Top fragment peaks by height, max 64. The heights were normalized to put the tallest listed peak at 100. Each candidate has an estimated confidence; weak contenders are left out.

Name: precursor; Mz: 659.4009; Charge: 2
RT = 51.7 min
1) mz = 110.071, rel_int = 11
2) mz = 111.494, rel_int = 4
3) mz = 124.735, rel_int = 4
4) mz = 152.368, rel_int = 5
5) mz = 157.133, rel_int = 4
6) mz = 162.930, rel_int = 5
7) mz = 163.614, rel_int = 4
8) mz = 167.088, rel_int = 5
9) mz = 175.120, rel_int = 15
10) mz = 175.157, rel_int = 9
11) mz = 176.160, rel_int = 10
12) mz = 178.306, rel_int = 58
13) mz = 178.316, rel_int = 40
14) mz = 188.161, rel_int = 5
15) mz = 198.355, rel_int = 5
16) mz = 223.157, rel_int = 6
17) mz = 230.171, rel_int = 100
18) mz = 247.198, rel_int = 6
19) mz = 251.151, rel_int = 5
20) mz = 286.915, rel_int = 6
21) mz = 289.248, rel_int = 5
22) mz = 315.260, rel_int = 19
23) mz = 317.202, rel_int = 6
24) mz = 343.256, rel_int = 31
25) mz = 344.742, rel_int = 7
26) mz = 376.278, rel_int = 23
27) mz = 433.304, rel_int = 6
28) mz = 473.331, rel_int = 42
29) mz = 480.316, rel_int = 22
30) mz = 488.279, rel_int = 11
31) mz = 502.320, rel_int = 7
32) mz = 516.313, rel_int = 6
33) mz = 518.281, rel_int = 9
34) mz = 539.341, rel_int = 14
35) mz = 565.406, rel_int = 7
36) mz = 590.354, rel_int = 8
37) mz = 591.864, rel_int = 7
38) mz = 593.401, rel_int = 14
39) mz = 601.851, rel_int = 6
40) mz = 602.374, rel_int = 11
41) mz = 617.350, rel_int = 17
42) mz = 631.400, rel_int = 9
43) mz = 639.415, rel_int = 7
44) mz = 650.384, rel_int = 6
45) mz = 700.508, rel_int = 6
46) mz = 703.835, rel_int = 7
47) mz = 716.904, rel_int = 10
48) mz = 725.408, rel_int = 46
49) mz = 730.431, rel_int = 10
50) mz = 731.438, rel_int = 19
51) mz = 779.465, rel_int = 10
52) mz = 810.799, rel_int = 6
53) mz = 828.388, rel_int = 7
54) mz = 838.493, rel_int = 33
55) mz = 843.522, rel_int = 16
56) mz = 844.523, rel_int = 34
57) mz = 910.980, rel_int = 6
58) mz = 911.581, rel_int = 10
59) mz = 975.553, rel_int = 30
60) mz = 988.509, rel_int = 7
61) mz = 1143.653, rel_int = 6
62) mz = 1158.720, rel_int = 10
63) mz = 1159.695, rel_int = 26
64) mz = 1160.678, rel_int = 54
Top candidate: [TMT6plex]-LHLGEYK[TMT6plex]
Assignment confidence: probable
Modifications: a TMT 6/10/11-plex tag on the N-terminus and a TMT 6/10/11-plex tag on K7 | Calculated mass: 1316.7858 Da | Intensity explained: 39% | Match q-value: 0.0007 | Measured neutral mass: 1316.787 Da | Order not shown by the fragments: G4-E5
Explained peaks:
- 110.071: immonium H
- 230.171: whole tag
- 315.260: a1
- 343.256: b1
- 376.278: y1
- 480.316: b2
- 488.279: y6^2+
- 539.341: y2
- 565.406: a3
- 593.401: b3
- 725.408: y4
- 779.465: b5
- 838.493: y5
- 975.553: y6
Probable co-eluting peptide: [TMT6plex]-SSGGVLLPK[TMT6plex], 2+, precursor 658.42. Ions: y2 473.331, b4 518.281, b5 617.350, b6 730.431, b7 843.522

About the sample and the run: The sample was obtained from Arabidopsis thaliana. For digestion, trypsin was used. Fragment spectra were generated by HCD and measured on Orbitrap Fusion Lumos.